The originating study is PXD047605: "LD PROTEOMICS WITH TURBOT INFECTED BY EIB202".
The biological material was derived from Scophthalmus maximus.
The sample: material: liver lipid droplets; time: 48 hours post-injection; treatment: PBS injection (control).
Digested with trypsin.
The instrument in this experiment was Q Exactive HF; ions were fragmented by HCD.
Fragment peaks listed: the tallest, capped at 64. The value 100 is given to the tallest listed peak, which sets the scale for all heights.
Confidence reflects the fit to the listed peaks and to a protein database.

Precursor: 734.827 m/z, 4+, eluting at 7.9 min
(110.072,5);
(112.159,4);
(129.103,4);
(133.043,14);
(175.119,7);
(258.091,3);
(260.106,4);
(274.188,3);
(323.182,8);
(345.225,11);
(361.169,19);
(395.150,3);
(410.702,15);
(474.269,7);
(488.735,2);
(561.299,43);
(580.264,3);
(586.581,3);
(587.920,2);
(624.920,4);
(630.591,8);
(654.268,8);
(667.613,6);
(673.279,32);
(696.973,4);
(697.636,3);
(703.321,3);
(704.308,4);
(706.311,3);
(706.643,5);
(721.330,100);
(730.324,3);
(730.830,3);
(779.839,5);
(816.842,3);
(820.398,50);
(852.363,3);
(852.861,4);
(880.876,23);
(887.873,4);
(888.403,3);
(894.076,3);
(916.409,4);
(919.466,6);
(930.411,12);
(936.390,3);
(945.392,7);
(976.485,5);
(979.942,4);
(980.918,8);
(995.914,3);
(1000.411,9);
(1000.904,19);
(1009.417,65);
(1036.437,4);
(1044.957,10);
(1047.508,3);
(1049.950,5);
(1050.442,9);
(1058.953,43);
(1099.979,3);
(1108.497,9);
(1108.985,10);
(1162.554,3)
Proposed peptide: C[+57.0215]PHK[+57.0215]PLGENNC[+57.0215]GHSEDAGVVC[+57.0215]SEAVR
Match probability: 60%
Could also be: C[+57.0215]PH[+57.0215]KPLGENNC[+57.0215]GHSEDAGVVC[+57.0215]SEAVR (confidence 20%); C[+57.0215]PHKPLGE[+57.0215]NNC[+57.0215]GHSEDAGVVC[+57.0215]SEAVR (confidence 5%)
Fragment assignments (first sequence): 721.330 [y6], 1009.417 [b18++], 820.398 [y7], 561.299 [y5], 1058.953 [b19++], 673.279 [b18+++], 1000.904 [b18-NH3++], 361.169 [y6++], 410.702 [y7++], 133.043 [a1], 345.225 [y3], 1000.411 [b18-H2O++], 1108.497 [b20++], 1050.442 [b19-NH3++], 980.918 [b17++], 323.182 [int. HK[+57.0215]], 630.591 [b16+++], 654.268 [b17+++], 474.269 [y4], 175.119 [y1], 945.392 [b16++], 919.466 [y8], 706.643 [b19+++ iso1], 1049.950 [b19-H2O++], 779.839 [b13++], 110.072 [immonium H], 260.106 [int. VC[+57.0215]], 887.873 [b15++], 1036.437 [y19-H2O++], 704.308 [y6-NH3], 580.264 [b4], 703.321 [y6-H2O], 258.091 [b2], 730.324 [prec-H2O++++], 1099.979 [b20-NH3++], 395.150 [b3], 936.390 [b16-H2O++], 706.311 [b19+++], 274.188 [y2], 1162.554 [y11], 488.735 [b8++]